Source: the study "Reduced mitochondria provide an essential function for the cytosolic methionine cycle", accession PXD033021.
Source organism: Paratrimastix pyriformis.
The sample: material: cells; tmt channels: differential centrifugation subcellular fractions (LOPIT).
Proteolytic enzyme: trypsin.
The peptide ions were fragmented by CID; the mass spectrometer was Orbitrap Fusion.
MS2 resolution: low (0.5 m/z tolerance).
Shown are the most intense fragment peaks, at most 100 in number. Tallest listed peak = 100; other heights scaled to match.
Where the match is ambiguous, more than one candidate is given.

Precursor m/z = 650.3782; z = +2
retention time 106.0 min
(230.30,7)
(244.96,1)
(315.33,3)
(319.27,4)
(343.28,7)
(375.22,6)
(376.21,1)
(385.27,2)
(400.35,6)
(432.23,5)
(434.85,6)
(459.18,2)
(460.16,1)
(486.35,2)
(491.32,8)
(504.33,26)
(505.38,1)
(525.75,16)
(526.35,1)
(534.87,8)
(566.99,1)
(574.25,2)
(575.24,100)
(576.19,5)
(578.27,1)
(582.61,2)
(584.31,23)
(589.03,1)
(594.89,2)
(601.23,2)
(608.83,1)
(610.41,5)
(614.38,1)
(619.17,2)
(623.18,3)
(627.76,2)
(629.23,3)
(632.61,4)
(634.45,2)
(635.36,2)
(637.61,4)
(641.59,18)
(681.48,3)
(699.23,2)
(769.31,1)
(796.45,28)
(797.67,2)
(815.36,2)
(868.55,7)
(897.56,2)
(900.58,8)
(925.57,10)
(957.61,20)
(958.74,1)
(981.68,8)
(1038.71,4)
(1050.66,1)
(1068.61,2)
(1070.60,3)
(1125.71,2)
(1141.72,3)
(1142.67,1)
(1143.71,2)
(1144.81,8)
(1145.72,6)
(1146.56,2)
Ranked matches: {"(tmt)-LGPLADELSR": "99%"}
Modified residues: a TMT 6/10/11-plex tag on the N-terminus
Precursor mass error: +1.6 ppm
Matched intensity: 34%
Cleavages seen: 8 of 9
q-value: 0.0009
Protein match: Narbonolide/10-deoxymethynolide synthase PikA1 (PAPYR_8948, A0ABQ8U9J5)
Position in protein: 775-784
Protein's organism: Paratrimastix pyriformis
Residues whose order the peaks leave open: P3-L4
Peak labels:
- y3, 375.22
- y4, 504.33
- y8, 900.58
- y9, 957.61
- b1, 343.28
- b2, 400.35
- b4, 610.41
- b5, 681.48
- b6, 796.45
- b7, 925.57
- b8, 1038.71
- b9, 1125.71
- a1, 315.33
- precursor-H2O++, 641.59
- y3 iso1, 376.21
- y4 iso1, 505.38
- y9 iso1, 958.74